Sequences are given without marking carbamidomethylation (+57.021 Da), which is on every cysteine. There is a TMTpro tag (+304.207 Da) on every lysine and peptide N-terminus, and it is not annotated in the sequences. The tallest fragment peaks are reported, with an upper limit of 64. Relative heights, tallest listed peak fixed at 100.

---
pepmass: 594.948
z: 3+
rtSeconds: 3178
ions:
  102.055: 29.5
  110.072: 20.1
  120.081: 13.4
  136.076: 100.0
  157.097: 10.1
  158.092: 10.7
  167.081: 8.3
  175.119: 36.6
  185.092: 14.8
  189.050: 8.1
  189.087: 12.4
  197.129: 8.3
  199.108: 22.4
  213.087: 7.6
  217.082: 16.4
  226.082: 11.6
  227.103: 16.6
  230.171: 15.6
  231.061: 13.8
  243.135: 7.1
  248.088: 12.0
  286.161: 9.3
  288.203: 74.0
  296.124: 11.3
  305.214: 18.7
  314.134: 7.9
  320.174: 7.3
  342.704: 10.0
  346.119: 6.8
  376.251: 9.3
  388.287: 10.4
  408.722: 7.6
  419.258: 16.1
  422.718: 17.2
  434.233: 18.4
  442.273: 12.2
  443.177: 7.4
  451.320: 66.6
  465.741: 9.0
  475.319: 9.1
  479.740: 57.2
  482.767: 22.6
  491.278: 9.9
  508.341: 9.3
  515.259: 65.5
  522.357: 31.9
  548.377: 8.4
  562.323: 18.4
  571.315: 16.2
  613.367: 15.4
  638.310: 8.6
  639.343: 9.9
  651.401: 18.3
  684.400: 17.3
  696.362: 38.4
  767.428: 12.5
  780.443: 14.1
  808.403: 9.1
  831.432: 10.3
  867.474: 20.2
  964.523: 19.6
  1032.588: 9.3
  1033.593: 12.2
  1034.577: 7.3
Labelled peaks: 248.088 (y2); 442.273 (b1); 571.315 (b2); 286.161 (b2²⁺); 684.400 (b3); 342.704 (b3²⁺); 422.718 (b4²⁺); 479.740 (b5²⁺); 515.259 (b6²⁺); 231.061 (y2-NH3); 638.310 (b8-H2O²⁺); 346.119 (CNA internal); 102.055 (Imm-E); 110.072 (Imm-H); 136.076 (Imm-Y); 305.214 (tag ion)
Suggested sequence: HELCNAYTELND
Match confidence: confident
Molecular formula: C69[13C]7H116N18[15N]2O27S | Theoretical neutral mass: 1781.8215 Da | Matched intensity: 35% | Bond coverage: 7 of 11 | Observed mass: 1781.822 Da | Specificity: one end was not made by the enzyme

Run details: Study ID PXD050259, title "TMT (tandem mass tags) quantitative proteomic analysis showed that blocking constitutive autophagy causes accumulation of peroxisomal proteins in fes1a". Organism(s): Arabidopsis thaliana. Sample details: material: seedlings; medium: MS solid medium. Enzymatic digestion was performed using trypsin. These are HCD spectra acquired on Q Exactive HF.